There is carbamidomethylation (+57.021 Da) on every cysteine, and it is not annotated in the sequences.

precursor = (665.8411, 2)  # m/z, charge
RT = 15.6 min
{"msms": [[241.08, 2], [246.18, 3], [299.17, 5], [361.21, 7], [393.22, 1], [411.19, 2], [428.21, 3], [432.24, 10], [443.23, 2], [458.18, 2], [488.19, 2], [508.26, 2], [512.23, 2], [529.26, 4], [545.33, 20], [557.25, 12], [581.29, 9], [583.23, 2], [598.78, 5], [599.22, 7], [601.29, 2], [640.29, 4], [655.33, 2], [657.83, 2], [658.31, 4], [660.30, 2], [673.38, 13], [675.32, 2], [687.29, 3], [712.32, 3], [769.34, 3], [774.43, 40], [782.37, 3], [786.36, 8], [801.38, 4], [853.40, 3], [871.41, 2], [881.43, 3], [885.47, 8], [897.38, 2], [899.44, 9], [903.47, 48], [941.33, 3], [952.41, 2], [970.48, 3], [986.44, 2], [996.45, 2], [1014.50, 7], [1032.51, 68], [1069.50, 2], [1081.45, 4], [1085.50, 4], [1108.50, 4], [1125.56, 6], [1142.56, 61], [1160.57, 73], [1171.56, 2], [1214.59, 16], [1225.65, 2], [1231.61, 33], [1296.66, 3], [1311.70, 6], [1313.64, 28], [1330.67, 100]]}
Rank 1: VAQEETQLADVK (99%)
PTMs: none; Elemental formula: C56H95N15O22; Precursor mass error: -7.5 ppm; Matched intensity: 81%; From protein: CID domain-containing protein (PDIGIT_LOCUS14217, A0A9W4XQY9); Position in protein: 244-255; Species: Periconia digitata; Neutral mass: 1329.668 Da
Peak assignments: y2 at 246.18, b3 at 299.17, y3 at 361.21, b4-NH3 at 411.19, b4 at 428.21, y4 at 432.24, y8-H2O 2+ at 443.23, int. AQEE at 458.18, int. QEET at 488.19, a5 at 529.26, y5 at 545.33, b5 at 557.25, b6-H2O at 640.29, y6 at 673.38, y7 at 774.43, b7 at 786.36, b8-H2O at 881.43, y8-H2O at 885.47, b8 at 899.44, y8 at 903.47, b9 at 970.48, y9-H2O at 1014.50, y9 at 1032.51, b10 at 1085.50, y10-H2O at 1142.56, y10 at 1160.57, y11-NH3 at 1214.59, y11 at 1231.61, precursor at 1330.67

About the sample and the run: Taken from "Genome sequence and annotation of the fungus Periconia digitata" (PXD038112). Taxonomy: Periconia digitata. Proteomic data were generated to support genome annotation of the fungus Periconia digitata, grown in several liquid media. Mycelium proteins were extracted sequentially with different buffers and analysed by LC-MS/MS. Recorded for this sample: strain: Y3 (CNCM I-4278); material: mycelium. Digestion protease: trypsin. The data come from timsTOF Pro.